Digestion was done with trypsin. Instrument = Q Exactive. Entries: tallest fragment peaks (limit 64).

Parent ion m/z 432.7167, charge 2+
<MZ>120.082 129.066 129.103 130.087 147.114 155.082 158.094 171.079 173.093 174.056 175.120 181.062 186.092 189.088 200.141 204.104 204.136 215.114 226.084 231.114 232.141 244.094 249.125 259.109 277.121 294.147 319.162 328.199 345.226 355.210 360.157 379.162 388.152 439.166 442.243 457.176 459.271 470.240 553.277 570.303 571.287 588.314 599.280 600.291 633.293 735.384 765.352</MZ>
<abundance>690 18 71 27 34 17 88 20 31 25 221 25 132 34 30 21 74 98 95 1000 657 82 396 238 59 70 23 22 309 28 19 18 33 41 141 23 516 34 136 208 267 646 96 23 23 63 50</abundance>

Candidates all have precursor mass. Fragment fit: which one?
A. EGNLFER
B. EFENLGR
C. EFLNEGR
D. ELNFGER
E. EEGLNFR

Candidate B, EFENLGR. The number of matched b and y ions is 2 for A, 8 for B, 6 for C, 2 for D and 2 for E.

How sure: 99%
Ions assigned:
  120.082 imm(F)
  158.094 y1-NH3
  175.120 y1
  215.114 y2-NH3
  226.084 int EN-H2O
  232.141 y2
  244.094 int EN
  249.125 a2
  259.109 b2-H2O
  277.121 b2
  328.199 y3-NH3
  345.226 y3
  388.152 b3-H2O
  442.243 y4-NH3
  459.271 y4
  570.303 y5-H2O
  571.287 y5-NH3
  588.314 y5
  633.293 b5
  735.384 y6